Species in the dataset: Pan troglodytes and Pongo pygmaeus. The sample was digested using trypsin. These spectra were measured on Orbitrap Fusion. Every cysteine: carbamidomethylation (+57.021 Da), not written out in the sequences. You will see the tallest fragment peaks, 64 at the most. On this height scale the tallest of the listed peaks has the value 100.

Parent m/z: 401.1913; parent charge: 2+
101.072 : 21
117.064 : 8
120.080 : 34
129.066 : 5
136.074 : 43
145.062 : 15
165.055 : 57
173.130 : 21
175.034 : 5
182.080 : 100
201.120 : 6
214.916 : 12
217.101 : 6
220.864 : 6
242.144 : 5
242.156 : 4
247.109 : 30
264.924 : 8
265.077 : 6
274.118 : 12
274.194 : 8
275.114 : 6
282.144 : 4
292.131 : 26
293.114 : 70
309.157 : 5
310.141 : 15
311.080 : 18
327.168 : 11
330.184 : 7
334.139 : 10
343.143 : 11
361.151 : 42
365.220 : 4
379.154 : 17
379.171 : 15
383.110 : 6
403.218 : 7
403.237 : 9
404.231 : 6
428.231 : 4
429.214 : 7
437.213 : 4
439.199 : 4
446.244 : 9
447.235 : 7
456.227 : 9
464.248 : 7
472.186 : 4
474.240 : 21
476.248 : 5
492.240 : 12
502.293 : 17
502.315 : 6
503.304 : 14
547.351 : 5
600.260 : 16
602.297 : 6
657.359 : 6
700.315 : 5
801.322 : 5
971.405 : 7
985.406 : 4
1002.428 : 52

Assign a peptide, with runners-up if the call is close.
GSFSIQY
Match probability: 98%

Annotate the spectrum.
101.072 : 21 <imm(Q)>
117.064 : 8 <a2+>
120.080 : 34 <imm(F)>
129.066 : 5 <?>
136.074 : 43 <imm(Y)>
145.062 : 15 <b2+>
165.055 : 57 <?>
173.130 : 21 <?>
175.034 : 5 <?>
182.080 : 100 <y1+>
201.120 : 6 <?>
214.916 : 12 <?>
217.101 : 6 <?>
220.864 : 6 <?>
242.144 : 5 <?>
242.156 : 4 <?>
247.109 : 30 <?>
264.924 : 8 <?>
265.077 : 6 <?>
274.118 : 12 <b3-H2O+>
274.194 : 8 <?>
275.114 : 6 <?>
282.144 : 4 <?>
292.131 : 26 <b3+>
293.114 : 70 <y2-NH3+>
309.157 : 5 <?>
310.141 : 15 <y2+>
311.080 : 18 <?>
327.168 : 11 <?>
330.184 : 7 <?>
334.139 : 10 <?>
343.143 : 11 <?>
361.151 : 42 <b4-H2O+>
365.220 : 4 <?>
379.154 : 17 <b4+>
379.171 : 15 <?>
383.110 : 6 <?>
403.218 : 7 <?>
403.237 : 9 <?>
404.231 : 6 <?>
428.231 : 4 <?>
429.214 : 7 <?>
437.213 : 4 <?>
439.199 : 4 <?>
446.244 : 9 <?>
447.235 : 7 <?>
456.227 : 9 <?>
464.248 : 7 <a5+>
472.186 : 4 <?>
474.240 : 21 <b5-H2O+>
476.248 : 5 <int(FSIQ)>
492.240 : 12 <b5+>
502.293 : 17 <?>
502.315 : 6 <?>
503.304 : 14 <?>
547.351 : 5 <?>
600.260 : 16 <?>
602.297 : 6 <b6-H2O+>
657.359 : 6 <?>
700.315 : 5 <?>
801.322 : 5 <?>
971.405 : 7 <?>
985.406 : 4 <?>
1002.428 : 52 <?>

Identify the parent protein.
Semenogelin I isoform a preproprotein (SEMG1, A4K2P2, Pan troglodytes), residues 61 to 67; it is shared, with other genes numbering 1.

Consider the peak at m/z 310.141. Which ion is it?
Peak m/z 310.141 -> y2+: the last 2 residues (QY), charge 1+.

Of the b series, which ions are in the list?
b2, b3, b4 and b5.